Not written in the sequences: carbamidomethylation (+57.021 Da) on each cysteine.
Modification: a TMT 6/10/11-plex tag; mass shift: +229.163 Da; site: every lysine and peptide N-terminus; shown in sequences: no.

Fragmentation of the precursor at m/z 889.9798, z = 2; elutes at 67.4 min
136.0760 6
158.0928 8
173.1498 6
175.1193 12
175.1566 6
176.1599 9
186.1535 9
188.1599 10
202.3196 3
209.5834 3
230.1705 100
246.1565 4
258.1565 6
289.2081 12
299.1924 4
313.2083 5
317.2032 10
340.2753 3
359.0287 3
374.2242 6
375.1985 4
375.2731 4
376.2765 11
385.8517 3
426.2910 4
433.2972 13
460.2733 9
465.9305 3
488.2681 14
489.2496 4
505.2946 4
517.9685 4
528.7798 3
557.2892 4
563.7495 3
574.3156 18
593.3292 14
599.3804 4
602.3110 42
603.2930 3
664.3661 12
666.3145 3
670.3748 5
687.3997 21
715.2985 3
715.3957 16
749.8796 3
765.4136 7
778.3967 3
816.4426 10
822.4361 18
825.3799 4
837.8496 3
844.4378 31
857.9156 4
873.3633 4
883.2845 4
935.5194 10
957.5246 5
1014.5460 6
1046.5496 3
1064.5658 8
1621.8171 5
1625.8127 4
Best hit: SGNNIELGTACGK, 99%
Formula: C68[13C]8H129N19[15N]2O25S
Theoretical neutral mass: 1777.9398 Da
Bonds covered: 12 of 12
Protein match: Large ribosomal subunit protein eL30 (Rpl30, P62889)
Position in protein: 75-87
Species: Mus musculus
Neutral mass: 1777.945 Da
Residues the ladder does not order: none
Fragment assignments: 230.1705 = whole tag | 289.2081 = a1 | 317.2032 = b1 | 374.2242 = b2 | 376.2765 = y1 | 433.2972 = y2 | 460.2733 = a3 | 488.2681 = b3 | 574.3156 = a4 | 593.3292 = y3 | 602.3110 = b4 | 664.3661 = y4 | 687.3997 = a5 | 715.3957 = b5 | 765.4136 = y5 | 816.4426 = a6 | 822.4361 = y6 | 844.4378 = b6 | 935.5194 = y7 | 957.5246 = b7 | 1014.5460 = b8 | 1046.5496 = y8-H2O | 1064.5658 = y8

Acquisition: Material from Mus musculus was analysed. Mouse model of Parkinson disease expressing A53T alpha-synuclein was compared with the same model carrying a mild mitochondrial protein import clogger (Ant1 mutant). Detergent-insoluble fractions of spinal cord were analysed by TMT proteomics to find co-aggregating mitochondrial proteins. Recorded for this sample: material: spinal cord, Triton X-100 insoluble fraction; extract: 0.5% Triton X-100 insoluble fraction. Proteins were proteolysed with trypsin. Instrument for these spectra: Orbitrap Fusion Lumos.